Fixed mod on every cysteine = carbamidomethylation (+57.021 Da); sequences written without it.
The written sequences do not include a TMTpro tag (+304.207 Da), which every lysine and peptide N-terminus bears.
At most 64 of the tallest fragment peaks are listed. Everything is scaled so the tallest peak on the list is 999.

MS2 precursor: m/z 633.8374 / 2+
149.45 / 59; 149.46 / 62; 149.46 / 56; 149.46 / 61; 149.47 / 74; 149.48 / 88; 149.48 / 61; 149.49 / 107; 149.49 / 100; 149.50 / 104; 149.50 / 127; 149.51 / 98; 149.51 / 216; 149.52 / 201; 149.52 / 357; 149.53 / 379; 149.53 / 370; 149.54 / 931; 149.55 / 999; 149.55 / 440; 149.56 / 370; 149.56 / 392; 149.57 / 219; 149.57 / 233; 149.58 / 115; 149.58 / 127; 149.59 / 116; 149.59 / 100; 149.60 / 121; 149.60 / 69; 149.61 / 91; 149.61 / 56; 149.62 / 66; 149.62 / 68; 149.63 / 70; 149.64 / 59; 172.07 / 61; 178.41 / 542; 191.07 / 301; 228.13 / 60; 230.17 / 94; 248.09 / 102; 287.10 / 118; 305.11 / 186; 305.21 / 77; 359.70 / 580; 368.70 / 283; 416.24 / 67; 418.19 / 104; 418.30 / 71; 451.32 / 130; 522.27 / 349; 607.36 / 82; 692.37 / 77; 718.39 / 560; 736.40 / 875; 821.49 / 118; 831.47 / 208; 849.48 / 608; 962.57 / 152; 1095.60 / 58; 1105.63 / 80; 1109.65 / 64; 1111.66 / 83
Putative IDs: {"GCITIIGGGD": "99%"}
Mods: only the fixed ones
Formula: C47[13C]7H92N12[15N]2O18S
Precursor mass error: -0.6 ppm
Protein match: Phosphoglycerate kinase 1 (PGK1, P00558)
Observed mass: 1265.660 Da
Termini: one end was not made by the enzyme
Order not shown by the fragments: G1-C2, I3-T4, G9-D10
Ions assigned: 736.40 is b4, 849.48 is b5, 718.39 is b4-H2O, 522.27 is b2, 191.07 is y2, 831.47 is b5-H2O, 305.11 is y4, 962.57 is b6, 287.10 is y4-H2O, 821.49 is a5, 418.19 is y5, 248.09 is y3, 607.36 is a3, 305.21 is whole tag, 172.07 is internal GGG, 228.13 is internal IGG

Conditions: The biological source of the sample is Homo sapiens. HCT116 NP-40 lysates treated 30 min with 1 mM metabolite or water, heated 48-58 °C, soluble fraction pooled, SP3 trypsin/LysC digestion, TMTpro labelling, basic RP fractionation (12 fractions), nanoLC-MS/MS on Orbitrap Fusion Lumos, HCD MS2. Experimental condition: strain: HCT116; material: cell lysate; extract: soluble fraction after 48-58 °C heat gradient; multiplexed treatments: water control, O-acetyl-ADP-ribose, ADP-ribose, nicotinamide, NAD, AMP (1 mM each). Proteins were digested with trypsin. Instrument: Orbitrap Fusion Lumos (fragmentation by HCD).